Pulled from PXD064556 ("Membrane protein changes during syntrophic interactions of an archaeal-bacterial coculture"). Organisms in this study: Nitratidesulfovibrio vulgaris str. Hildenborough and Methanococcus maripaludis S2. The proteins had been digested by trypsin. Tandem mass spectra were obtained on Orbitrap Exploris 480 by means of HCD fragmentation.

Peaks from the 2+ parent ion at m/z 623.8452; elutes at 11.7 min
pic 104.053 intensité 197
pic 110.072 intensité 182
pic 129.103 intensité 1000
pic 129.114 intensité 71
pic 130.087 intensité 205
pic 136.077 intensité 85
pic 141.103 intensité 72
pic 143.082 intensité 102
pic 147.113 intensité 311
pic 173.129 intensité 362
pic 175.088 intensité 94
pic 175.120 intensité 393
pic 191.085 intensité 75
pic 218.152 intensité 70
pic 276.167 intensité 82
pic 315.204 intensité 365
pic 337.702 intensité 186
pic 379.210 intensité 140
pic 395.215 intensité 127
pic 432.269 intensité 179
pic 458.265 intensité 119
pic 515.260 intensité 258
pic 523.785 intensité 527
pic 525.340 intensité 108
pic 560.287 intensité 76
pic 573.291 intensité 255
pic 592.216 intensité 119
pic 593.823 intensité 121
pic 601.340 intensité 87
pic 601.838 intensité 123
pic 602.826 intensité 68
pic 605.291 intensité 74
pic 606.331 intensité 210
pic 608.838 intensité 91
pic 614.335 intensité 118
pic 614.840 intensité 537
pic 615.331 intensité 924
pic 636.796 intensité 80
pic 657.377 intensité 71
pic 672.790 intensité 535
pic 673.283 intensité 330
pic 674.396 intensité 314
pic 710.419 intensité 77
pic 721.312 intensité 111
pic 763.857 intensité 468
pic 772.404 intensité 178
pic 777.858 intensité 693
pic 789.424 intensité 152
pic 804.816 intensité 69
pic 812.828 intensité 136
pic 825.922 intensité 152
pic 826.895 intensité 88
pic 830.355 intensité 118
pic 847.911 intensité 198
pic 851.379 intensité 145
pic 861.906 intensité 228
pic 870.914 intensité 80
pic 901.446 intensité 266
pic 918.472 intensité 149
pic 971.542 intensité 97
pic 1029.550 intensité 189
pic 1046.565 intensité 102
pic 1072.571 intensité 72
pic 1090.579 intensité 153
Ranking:
1. SIKEDIERTR: 0.99
Modified residues: none
Chemical formula: C51H91N17O19
Calculated mass: 1245.6677 Da
Mass error: +6.5 ppm
Taxon: Nitratidesulfovibrio vulgaris
Observed mass: 1245.676 Da
Fragment matches:
129.114 → imm R
173.129 → a(2)
175.120 → y(1)
276.167 → y(2)
337.702 → y(5)²⁺
395.215 → y(6)²⁺
432.269 → y(3)
458.265 → b(4)
523.785 → y(8)²⁺
573.291 → b(5)
614.840 → precursor-H2O²⁺
615.331 → precursor-NH3²⁺
657.377 → y(5)-NH3
674.396 → y(5)
772.404 → y(6)-NH3
789.424 → y(6)
901.446 → y(7)-NH3
918.472 → y(7)
1046.565 → y(8)
1072.571 → b(9)